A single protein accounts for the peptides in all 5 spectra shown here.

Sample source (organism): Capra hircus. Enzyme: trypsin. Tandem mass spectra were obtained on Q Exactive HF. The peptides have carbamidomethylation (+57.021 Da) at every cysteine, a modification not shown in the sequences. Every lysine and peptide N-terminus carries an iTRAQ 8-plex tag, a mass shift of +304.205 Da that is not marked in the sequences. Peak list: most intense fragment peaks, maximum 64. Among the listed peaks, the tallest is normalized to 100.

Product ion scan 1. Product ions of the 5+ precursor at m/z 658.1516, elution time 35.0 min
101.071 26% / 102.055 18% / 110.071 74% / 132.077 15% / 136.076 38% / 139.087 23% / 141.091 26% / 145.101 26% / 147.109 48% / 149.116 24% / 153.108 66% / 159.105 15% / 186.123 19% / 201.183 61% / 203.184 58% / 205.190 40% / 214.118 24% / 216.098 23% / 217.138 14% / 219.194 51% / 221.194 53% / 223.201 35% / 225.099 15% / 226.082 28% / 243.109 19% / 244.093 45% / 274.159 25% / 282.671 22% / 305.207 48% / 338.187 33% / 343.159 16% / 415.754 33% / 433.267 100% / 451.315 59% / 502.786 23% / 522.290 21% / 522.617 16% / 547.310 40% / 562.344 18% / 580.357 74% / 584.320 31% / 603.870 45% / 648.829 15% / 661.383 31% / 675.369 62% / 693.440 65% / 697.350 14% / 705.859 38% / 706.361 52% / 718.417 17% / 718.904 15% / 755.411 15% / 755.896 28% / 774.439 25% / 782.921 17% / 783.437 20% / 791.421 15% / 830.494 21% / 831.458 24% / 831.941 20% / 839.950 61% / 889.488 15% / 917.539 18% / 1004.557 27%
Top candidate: QNQVKDNENVVNEYSSHLEK
ID confidence: 0.99
What each peak is: 101.07 imm. Q, 102.06 imm. E, 110.07 imm. H, 136.08 imm. Y, 186.12 int NV-CO, 214.12 int NV, 216.10 int NE-CO, 225.10 int SH, 226.08 int NE-H2O, 243.11 int NQ, 244.09 int NE, 343.16 int ENV, 415.75 y4 2+, 433.27 b1, 451.32 y1, 502.79 y6 2+, 547.31 b2, 562.34 y2-H2O, 580.36 y2, 584.32 y7 2+, 603.87 b5 2+, 648.83 y8 2+, 661.38 b6 2+, 675.37 b3, 693.44 y3, 697.35 y9-NH3 2+, 705.86 y9 2+, 706.36 y9 2+ M+1, 718.42 b7 2+, 774.44 b4, 782.92 b8 2+, 791.42 int KDNE, 830.49 y4, 839.95 b9 2+, 889.49 b10 2+, 917.54 y5, 1004.56 y6

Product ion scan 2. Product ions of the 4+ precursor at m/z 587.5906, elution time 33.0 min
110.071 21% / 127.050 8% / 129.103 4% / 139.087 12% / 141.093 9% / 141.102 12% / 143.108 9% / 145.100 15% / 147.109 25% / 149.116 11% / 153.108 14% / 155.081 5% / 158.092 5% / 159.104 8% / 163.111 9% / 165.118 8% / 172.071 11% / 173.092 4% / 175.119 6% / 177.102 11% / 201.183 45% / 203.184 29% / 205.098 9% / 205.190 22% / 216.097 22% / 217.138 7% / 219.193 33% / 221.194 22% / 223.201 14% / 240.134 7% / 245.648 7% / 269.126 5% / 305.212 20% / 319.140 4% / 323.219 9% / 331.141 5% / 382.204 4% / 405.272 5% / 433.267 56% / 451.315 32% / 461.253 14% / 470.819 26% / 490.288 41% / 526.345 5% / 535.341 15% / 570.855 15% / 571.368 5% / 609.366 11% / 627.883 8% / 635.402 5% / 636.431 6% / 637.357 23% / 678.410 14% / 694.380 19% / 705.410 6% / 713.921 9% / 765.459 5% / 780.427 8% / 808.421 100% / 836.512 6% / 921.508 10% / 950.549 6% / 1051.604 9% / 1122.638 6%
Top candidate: QGFGNIATNAEGKK
ID confidence: 0.99
What each peak is: 155.08 int AT-H2O, 172.07 int GN, 173.09 int AT, 177.10 int GF-CO, 205.10 int GF, 216.10 int TN, 305.21 cleaved tag, 319.14 int FGN, 405.27 a1, 433.27 b1, 451.32 y1, 470.82 y3 2+, 490.29 b2, 526.35 y4-H2O 2+, 535.34 y4 2+, 570.86 y5 2+, 609.37 a3, 627.88 y6 2+, 637.36 b3, 678.41 y7 2+, 694.38 b4, 705.41 y8-NH3 2+, 713.92 y8 2+, 780.43 a5, 808.42 b5, 921.51 b6

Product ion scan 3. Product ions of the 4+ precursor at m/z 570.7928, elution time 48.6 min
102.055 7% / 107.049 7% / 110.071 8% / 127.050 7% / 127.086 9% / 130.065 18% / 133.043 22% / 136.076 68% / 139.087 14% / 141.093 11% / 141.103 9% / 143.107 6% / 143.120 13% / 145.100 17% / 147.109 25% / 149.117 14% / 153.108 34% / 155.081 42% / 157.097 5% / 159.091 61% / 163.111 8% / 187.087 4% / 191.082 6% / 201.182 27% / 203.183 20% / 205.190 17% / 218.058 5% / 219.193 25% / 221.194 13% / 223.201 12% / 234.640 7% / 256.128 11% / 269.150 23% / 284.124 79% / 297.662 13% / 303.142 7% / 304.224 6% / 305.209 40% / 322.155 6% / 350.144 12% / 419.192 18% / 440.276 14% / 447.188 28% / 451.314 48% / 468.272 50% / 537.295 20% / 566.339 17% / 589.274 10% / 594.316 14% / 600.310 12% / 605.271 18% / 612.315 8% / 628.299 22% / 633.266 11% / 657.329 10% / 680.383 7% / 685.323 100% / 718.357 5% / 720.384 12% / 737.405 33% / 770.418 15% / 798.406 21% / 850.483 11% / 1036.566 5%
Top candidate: YCGIPGEYWLGNDK
ID confidence: 0.99
What each peak is: 102.06 imm. E, 133.04 imm. C(cam), 136.08 imm. Y, 159.09 imm. W, 284.12 int PGE, 305.21 cleaved tag, 440.28 a1, 451.31 y1, 468.27 b1, 566.34 y2, 628.30 b2, 633.27 int PGEYW, 657.33 a3, 680.38 y3, 685.32 b3, 720.38 y4-NH3, 737.41 y4, 798.41 b4, 850.48 y5, 1036.57 y6

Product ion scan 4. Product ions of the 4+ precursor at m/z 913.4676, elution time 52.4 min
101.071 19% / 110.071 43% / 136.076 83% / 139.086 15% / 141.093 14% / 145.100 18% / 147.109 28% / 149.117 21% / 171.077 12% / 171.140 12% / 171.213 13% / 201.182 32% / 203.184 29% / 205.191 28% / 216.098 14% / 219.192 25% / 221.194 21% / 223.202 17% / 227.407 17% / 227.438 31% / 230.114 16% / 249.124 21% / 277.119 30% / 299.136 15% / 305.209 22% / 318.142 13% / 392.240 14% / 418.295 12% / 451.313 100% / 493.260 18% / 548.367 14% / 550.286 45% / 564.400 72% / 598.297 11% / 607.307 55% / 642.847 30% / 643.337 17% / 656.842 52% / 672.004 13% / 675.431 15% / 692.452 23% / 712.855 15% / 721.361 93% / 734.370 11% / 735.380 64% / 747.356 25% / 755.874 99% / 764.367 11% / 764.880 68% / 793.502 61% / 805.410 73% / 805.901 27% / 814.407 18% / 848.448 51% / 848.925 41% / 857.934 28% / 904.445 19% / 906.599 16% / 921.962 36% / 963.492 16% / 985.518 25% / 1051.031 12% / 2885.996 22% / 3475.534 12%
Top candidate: SVEDLHNNVESVSQTSSSTFEYITQLK
ID confidence: 0.99
What each peak is: 101.07 imm. Q, 110.07 imm. H, 136.08 imm. Y, 216.10 int SQ, 230.11 int QT, 249.12 int TF, 277.12 int FE, 305.21 cleaved tag, 392.24 b1, 451.31 y1, 493.26 b6 2+, 550.29 b7 2+, 564.40 y2, 598.30 b8-H2O 2+, 607.31 b8 2+, 656.84 b9 2+, 675.43 y3-NH3, 692.45 y3, 712.86 b10-NH3 2+, 721.36 b10 2+, 735.38 b4, 755.87 b11-H2O 2+, 764.88 b11 2+, 793.50 y4, 805.41 b12-H2O 2+, 805.90 b12-NH3 2+, 814.41 b12 2+, 848.93 b13-H2O 2+, 857.93 b13 2+, 906.60 y5, 921.96 b14 2+, 963.49 b15-H2O 2+, 985.52 b6

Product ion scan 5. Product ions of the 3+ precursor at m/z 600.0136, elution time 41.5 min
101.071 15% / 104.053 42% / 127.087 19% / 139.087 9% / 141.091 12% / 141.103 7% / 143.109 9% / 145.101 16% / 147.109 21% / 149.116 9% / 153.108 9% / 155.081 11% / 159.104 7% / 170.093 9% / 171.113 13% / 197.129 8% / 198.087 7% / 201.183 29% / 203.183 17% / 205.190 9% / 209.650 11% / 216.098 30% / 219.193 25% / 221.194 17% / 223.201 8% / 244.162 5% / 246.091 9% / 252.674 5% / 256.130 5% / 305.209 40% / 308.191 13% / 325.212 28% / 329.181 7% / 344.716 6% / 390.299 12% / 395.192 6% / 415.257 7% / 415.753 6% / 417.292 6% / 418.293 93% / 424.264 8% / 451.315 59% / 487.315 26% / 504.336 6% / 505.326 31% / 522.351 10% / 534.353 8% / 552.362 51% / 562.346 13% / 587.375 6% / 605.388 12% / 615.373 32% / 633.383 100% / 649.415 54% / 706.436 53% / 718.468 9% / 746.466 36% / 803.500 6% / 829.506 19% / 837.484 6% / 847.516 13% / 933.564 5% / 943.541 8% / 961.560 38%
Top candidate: ISQLTNMGPTK
ID confidence: 0.99
What each peak is: 101.07 imm. Q, 104.05 imm. M, 127.09 int GP-CO, 155.08 int GP, 198.09 int SQ-H2O, 216.10 int SQ, 246.09 int NM, 256.13 int GPT, 305.21 cleaved tag, 325.21 y3 2+, 329.18 int SQL, 344.72 y4-H2O 2+, 390.30 a1, 418.29 b1, 451.32 y1, 487.32 b2-H2O, 505.33 b2, 534.35 y2-H2O, 552.36 y2, 605.39 a3, 615.37 b3-H2O, 633.38 b3, 649.42 y3, 706.44 y4, 718.47 a4, 746.47 b4, 829.51 b5-H2O, 837.48 y5, 847.52 b5, 933.56 a6, 943.54 b6-H2O, 961.56 b6

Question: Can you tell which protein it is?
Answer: Fibrinogen beta chain (FGB, A0A452ENA3).

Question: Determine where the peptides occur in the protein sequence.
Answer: SVEDLHNNVESVSQTSSSTFEYITQLK (129-155), QNQVKDNENVVNEYSSHLEK (162-181), QGFGNIATNAEGKK (304-317), YCGIPGEYWLGNDK (318-331), ISQLTNMGPTK (332-342).

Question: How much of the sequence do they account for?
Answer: Coverage 17% (86/494 residues).